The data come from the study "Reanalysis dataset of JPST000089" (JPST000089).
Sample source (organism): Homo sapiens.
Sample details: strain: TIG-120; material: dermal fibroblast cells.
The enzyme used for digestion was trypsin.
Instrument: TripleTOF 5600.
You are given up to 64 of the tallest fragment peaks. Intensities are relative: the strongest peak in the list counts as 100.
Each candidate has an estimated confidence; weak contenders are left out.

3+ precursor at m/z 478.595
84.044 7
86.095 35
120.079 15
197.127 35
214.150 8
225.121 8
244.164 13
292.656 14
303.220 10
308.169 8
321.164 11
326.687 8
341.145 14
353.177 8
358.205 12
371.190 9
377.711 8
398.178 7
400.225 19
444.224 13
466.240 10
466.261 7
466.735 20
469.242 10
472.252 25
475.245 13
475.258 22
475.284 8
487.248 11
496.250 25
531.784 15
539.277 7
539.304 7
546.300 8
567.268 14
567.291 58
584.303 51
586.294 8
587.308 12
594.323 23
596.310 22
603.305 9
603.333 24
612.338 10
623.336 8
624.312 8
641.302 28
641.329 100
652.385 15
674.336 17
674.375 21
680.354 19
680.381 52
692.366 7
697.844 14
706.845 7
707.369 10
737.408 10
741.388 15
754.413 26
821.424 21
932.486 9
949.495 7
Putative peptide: STHGLAILGPENPK
How sure: firm
Mods: none | Elemental formula: C63H104N18O20 | Monoisotopic mass: 1432.7674 Da | Explained intensity: 45% | Bond coverage: 8 of 13 | From protein: Presequence protease, mitochondrial (PITRM1, Q5JRX3) | Location: 1014-1027 | Taxon: Homo sapiens | Neutral mass: 1432.763 Da | Order not shown by the fragments: S1-L5, P13-K14
What each peak is:
244.164  y2
358.205  y3
487.248  y4
584.303  y5
292.656  y5²⁺
641.329  y6
321.164  y6²⁺
754.413  y7
377.711  y7²⁺
496.250  b5
567.291  b6
680.381  b7
469.242  y4-H2O
567.268  y5-NH3
546.300  y11-NH3²⁺
587.308  b12-NH3²⁺
308.169  HGL internal
341.145  PEN internal
84.044  immonium E-H2O
86.095  immonium L/I